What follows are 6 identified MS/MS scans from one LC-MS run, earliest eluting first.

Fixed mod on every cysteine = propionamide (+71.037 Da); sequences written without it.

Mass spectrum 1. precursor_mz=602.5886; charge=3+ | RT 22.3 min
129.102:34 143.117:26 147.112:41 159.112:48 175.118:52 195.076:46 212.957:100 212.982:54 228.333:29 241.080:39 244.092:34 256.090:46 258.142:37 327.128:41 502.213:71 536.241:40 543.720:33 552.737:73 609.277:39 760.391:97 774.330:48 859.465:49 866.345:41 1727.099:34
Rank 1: EESNEITHSQDMEEK
Estimated confidence: confident
Peak identities: 147.112 -> y1, 536.241 -> y4, 866.345 -> y7, 502.213 -> y8^2+, 552.737 -> y9^2+, 609.277 -> y10^2+, 774.330 -> y13^2+, 129.102 -> y1-H2O, 258.142 -> y2-H2O, 543.720 -> y9-H2O^2+, 241.080 -> b2-H2O, 244.092 -> internal-NE

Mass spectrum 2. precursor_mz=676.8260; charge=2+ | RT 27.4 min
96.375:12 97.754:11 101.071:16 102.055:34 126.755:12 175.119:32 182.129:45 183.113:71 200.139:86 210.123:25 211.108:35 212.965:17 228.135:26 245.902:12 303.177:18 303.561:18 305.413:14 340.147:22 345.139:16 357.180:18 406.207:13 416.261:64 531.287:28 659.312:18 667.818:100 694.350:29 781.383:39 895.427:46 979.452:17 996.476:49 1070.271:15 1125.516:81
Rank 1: QVETNSYDIQR
Estimated confidence: confident
Peak identities: 175.119 -> y1, 303.177 -> y2, 416.261 -> y3, 531.287 -> y4, 694.350 -> y5, 781.383 -> y6, 895.427 -> y7, 996.476 -> y8, 1125.516 -> y9, 228.135 -> b2, 357.180 -> b3, 979.452 -> y8-NH3, 210.123 -> b2-H2O, 211.108 -> b2-NH3, 340.147 -> b3-NH3, 101.071 -> a1, 200.139 -> a2, 667.818 -> precursor-H2O^2+, 345.139 -> internal-ETN, 102.055 -> E immonium

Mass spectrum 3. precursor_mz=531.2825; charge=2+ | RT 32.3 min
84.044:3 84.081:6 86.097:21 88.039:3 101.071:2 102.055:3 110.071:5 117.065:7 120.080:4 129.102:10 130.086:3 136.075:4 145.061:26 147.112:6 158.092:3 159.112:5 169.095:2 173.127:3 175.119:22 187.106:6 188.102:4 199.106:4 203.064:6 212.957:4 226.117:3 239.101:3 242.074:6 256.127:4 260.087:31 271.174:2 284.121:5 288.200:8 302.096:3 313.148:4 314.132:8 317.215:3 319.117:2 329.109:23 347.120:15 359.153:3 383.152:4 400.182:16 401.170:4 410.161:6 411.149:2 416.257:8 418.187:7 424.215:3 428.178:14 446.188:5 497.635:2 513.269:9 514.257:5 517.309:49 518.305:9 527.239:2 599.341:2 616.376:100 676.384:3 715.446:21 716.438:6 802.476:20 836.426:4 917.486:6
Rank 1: SGDSVVTQLR
Estimated confidence: confident
Peak identities: 175.119 -> y1, 288.200 -> y2, 416.257 -> y3, 517.309 -> y4, 616.376 -> y5, 715.446 -> y6, 802.476 -> y7, 145.061 -> b2, 260.087 -> b3, 347.120 -> b4, 446.188 -> b5, 158.092 -> y1-NH3, 271.174 -> y2-NH3, 242.074 -> b3-H2O, 329.109 -> b4-H2O, 428.178 -> b5-H2O, 117.065 -> a2, 159.112 -> internal-SV-CO, 169.095 -> internal-SV-H2O, 187.106 -> internal-SV, 203.064 -> internal-DS, 359.153 -> internal-GDSV, 84.044 -> Q-NH3 immonium, 86.097 -> L/I immonium, 88.039 -> D immonium, 101.071 -> Q immonium

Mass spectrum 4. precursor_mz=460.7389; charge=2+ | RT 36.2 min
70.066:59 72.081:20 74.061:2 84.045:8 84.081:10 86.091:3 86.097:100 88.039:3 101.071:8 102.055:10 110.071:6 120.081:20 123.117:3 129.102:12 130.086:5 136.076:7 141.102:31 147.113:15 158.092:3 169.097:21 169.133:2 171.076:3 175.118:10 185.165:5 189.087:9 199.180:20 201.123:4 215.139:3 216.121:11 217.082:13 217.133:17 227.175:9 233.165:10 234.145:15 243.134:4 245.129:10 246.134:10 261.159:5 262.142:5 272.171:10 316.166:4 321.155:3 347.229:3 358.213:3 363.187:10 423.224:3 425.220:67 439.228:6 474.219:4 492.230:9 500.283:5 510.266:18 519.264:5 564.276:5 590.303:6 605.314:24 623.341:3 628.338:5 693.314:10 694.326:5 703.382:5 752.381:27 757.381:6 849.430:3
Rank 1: APFLETDK
Estimated confidence: confident
Peak identities: 147.113 -> y1, 262.142 -> y2, 363.187 -> y3, 492.230 -> y4, 605.314 -> y5, 752.381 -> y6, 849.430 -> y7, 425.220 -> y7^2+, 169.097 -> b2, 316.166 -> b3, 129.102 -> y1-H2O, 130.086 -> y1-NH3, 474.219 -> y4-H2O, 141.102 -> a2, 189.087 -> internal-TD-CO, 215.139 -> internal-LE-CO, 217.082 -> internal-TD, 217.133 -> internal-PF-CO, 233.165 -> internal-FL-CO, 243.134 -> internal-LE, 245.129 -> internal-PF, 261.159 -> internal-FL, 358.213 -> internal-PFL, 70.066 -> P immonium, 74.061 -> T immonium, 84.045 -> E-H2O immonium, 84.081 -> K-NH3 immonium, 86.097 -> L/I immonium, 88.039 -> D immonium, 102.055 -> E immonium, 120.081 -> F immonium
Looks chimeric with: TRLEQEIATYR (3+), giving 175.118 -> y1, 439.228 -> y3, 500.283 -> b4, 510.266 -> y4, 628.338 -> b5, 757.381 -> b6

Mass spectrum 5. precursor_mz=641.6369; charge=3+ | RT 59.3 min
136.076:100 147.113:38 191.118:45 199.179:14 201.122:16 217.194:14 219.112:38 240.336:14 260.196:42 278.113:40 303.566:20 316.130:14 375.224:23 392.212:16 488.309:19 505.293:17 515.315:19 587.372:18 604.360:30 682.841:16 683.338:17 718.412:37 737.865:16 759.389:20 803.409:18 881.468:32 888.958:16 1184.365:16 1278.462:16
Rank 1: YNSGTYNNQYMVLDLK
Estimated confidence: confident
Peak identities: 147.113 -> y1, 260.196 -> y2, 375.224 -> y3, 488.309 -> y4, 587.372 -> y5, 718.412 -> y6, 881.468 -> y7, 278.113 -> b2, 136.076 -> Y immonium

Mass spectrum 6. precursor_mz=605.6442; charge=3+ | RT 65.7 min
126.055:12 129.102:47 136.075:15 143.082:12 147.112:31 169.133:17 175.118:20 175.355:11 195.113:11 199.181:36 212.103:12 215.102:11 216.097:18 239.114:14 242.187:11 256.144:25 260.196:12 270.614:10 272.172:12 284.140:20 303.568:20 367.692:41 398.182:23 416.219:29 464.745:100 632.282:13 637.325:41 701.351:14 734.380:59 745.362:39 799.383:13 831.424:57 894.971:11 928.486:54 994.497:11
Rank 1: AAPWNSFLPPPPHMPR
Estimated confidence: fairly confident
Peak identities: 175.118 -> y1, 272.172 -> y2, 637.325 -> y5, 734.380 -> y6, 367.692 -> y6^2+, 831.424 -> y7, 416.219 -> y7^2+, 928.486 -> y8, 464.745 -> y8^2+, 143.082 -> b2, 195.113 -> internal-PP, 256.144 -> internal-PW-CO, 284.140 -> internal-PW, 398.182 -> internal-PWN, 632.282 -> internal-PWNSF

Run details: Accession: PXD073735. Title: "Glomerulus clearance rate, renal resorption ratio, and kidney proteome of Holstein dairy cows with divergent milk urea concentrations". Organism(s): Bos taurus. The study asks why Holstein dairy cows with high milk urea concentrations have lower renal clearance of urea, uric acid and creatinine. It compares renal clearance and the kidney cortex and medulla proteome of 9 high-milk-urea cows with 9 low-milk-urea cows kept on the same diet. Experimental condition: strain: German Holstein; material: kidney cortex and medulla; medium: total mixed ration, 15% crude protein. The enzyme used for digestion was trypsin. These spectra were measured on Q Exactive HF.